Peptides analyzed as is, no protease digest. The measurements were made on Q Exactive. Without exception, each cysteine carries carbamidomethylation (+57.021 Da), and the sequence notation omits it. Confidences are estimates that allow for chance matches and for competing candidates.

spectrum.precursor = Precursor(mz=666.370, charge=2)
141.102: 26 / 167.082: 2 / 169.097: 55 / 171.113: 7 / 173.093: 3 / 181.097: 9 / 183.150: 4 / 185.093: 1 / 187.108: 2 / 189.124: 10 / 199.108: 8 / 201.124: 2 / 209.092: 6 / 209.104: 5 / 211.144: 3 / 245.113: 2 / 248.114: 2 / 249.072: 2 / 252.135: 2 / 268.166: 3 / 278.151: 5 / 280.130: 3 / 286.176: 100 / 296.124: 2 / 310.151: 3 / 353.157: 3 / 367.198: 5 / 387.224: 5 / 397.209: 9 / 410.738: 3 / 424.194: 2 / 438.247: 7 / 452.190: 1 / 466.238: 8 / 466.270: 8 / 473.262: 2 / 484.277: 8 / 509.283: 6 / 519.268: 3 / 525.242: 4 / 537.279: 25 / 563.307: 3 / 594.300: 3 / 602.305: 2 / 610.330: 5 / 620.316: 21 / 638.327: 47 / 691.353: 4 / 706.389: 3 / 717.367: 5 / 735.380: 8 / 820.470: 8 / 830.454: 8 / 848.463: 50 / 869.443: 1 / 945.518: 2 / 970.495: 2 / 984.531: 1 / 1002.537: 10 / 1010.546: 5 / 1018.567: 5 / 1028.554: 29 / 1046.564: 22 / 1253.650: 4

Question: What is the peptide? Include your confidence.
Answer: LSQHATPLPTPAV (99%)

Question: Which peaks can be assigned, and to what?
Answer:
141.102 internal PA-28
169.097 internal PA
171.113 y2-18
173.093 internal AT
181.097 internal TP-18
183.150 internal PL-28
189.124 y2
199.108 internal TP
201.124 b2
209.104 internal HA
211.144 internal PL
268.166 y3-18
286.176 y3
310.151 internal HAT
353.157 internal SQH
367.198 internal PTPA
387.224 y4
424.194 internal SQHA
438.247 a4
466.238 b4
466.270 y5-18
473.262 b9^2+
484.277 y5
509.283 a5
519.268 b5-18
537.279 b5
563.307 b11-18^2+
610.330 a6
620.316 b6-18
638.327 b6
717.367 b7-18
735.380 b7
820.470 a8
830.454 b8-18
848.463 b8
945.518 b9
1018.567 a10
1028.554 b10-18
1046.564 b10

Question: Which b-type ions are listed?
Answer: b2, b4, b5, b6, b7, b8, b9 and b10.